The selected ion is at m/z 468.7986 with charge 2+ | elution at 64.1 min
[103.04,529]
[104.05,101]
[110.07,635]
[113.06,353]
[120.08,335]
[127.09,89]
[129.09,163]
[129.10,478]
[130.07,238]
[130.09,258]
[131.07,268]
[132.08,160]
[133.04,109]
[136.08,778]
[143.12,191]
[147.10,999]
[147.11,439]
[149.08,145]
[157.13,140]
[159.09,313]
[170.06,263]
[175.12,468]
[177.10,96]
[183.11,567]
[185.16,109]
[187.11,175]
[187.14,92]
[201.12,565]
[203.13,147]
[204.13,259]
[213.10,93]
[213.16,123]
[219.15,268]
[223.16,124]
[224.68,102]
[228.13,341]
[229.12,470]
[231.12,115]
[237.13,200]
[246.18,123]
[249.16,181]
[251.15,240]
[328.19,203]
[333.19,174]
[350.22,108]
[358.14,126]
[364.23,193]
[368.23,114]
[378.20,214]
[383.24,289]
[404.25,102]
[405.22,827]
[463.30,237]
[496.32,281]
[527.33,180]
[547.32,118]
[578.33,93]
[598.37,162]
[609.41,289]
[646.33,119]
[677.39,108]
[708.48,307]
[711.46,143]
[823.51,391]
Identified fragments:
y1 +K	147.11
y2 +V	246.18
y3 +H	383.24
y4 +L	496.32
y5 +L	609.41
y6 +V	708.48
y7 +D	823.51
b2 +LD	229.12
b3 +V	328.19
y1-H2O	129.10
y1-NH3	130.09
a2	201.12
LHV internal	350.22
LLH internal	364.23
VLLH internal	463.30
imm(H)	110.07
What it could be:
* LDVLLHVK: very high
PTMs: none | Molecular formula: C44H77N11O11 | Calculated monoisotopic mass: 935.5804 Da | Precursor mass error: +2.4 ppm | Share of listed intensity explained: 32% | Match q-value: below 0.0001 | From protein: IQ motif and ubiquitin-like domain-containing protein (CHLRE_12g502000v5, A0A2K3D359) | Protein's organism: Chlamydomonas reinhardtii

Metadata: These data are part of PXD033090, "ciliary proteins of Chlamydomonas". Organism of origin: Chlamydomonas reinhardtii. Proteins were digested with trypsin. Instrument: Q Exactive HF; fragmentation: HCD.